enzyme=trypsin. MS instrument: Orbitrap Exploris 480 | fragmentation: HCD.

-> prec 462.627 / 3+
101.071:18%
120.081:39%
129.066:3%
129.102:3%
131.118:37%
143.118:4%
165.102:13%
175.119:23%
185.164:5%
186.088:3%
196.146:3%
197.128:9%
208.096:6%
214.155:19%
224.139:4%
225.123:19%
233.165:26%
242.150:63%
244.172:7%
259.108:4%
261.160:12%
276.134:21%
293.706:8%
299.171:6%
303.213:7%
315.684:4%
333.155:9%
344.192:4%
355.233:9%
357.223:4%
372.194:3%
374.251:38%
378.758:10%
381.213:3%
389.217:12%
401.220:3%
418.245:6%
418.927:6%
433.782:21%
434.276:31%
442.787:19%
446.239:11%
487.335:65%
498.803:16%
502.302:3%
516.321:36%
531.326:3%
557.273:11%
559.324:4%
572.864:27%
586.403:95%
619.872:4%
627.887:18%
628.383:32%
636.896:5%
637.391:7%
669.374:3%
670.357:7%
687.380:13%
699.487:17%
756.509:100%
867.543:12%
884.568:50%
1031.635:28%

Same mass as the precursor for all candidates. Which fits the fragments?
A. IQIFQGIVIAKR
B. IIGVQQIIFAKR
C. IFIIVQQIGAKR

Choice A (IQIFQGIVIAKR). b and y ions that find a matching peak: 20 for A, 6 for B and 7 for C.

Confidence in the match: 99%
Peak assignments:
175.119 y1
303.213 y2
374.251 y3
487.335 y4
244.172 y4++
586.403 y5
293.706 y5++
699.487 y6
756.509 y7
378.758 y7++
884.568 y8
442.787 y8++
1031.635 y9
516.321 y9++
572.864 y10++
636.896 y11++
242.150 b2
355.233 b3
502.302 b4
687.380 b6
357.223 y3-NH3
867.543 y8-NH3
434.276 y8-NH3++
628.383 y11-NH3++
224.139 b2-H2O
225.123 b2-NH3
669.374 b6-H2O
670.357 b6-NH3
214.155 a2
186.088 int(QG)
233.165 int(IF-CO)
261.160 int(IF)
276.134 int(FQ)
299.171 int(QGI)
333.155 int(FQG)
389.217 int(QIF)
446.239 int(IFQG)
101.071 immonium Q
120.081 immonium F